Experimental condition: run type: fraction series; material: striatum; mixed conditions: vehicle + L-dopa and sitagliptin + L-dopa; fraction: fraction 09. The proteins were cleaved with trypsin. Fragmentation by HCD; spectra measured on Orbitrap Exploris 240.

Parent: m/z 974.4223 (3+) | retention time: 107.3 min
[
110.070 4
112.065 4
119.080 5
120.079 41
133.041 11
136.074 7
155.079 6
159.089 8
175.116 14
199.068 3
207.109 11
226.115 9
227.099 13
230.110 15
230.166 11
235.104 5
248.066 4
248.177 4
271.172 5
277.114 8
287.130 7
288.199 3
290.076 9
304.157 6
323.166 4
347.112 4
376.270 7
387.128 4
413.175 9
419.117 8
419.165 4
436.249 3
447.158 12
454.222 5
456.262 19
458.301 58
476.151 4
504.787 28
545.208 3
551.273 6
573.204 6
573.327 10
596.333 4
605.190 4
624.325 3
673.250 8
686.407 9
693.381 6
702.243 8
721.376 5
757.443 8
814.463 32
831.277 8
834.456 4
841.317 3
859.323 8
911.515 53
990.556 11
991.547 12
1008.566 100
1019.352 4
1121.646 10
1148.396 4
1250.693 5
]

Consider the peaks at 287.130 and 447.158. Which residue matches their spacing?
Gap of 160.028 observed, consistent with residue mass 160.031 for cysteine (C) with carbamidomethylation.

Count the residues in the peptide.
The peptide has 25 residues.

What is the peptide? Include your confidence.
TQGC(+57.02)PEWC(+57.02)EEC(+57.02)SFELPPGALDGLLR
ID confidence: 99%

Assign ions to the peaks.
- imm F, 120.079
- imm C(cam), 133.041
- int PG, 155.079
- imm W, 159.089
- y1, 175.116
- int SF-CO, 207.109
- int PGA, 226.115
- int PE, 227.099
- b2, 230.110
- int SF, 235.104
- int C(+57.02)S, 248.066
- y2-NH3, 271.172
- int FE, 277.114
- b3, 287.130
- y2, 288.199
- int C(+57.02)E, 290.076
- int PPGA, 323.166
- int WC(+57.02), 347.112
- int C(+57.02)PE, 387.128
- int PEW, 413.175
- int C(+57.02)EE, 419.117
- a4, 419.165
- int PPGAL, 436.249
- b4, 447.158
- int PGALD, 454.222
- y9 2+, 456.262
- y4, 458.301
- int EWC(+57.02), 476.151
- y10 2+, 504.787
- int PPGALD, 551.273
- int C(+57.02)PEW, 573.204
- y5, 573.327
- int EWC(+57.02)E, 605.190
- b6, 673.250
- y6, 686.407
- int PEWC(+57.02)E, 702.243
- y7, 757.443
- y8, 814.463
- b7-H2O, 841.317
- b7, 859.323
- y9, 911.515
- y10-H2O, 990.556
- y10-NH3, 991.547
- y10, 1008.566
- b8, 1019.352
- y11, 1121.646
- b9, 1148.396
- y12, 1250.693

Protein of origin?
Rab11 family-interacting protein 5 (Rab11fip5, Q8R361), residues 63 to 87.

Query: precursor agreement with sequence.
Theoretical m/z 974.4349; mass error -13.0 ppm.

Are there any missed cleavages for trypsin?
Zero missed sites.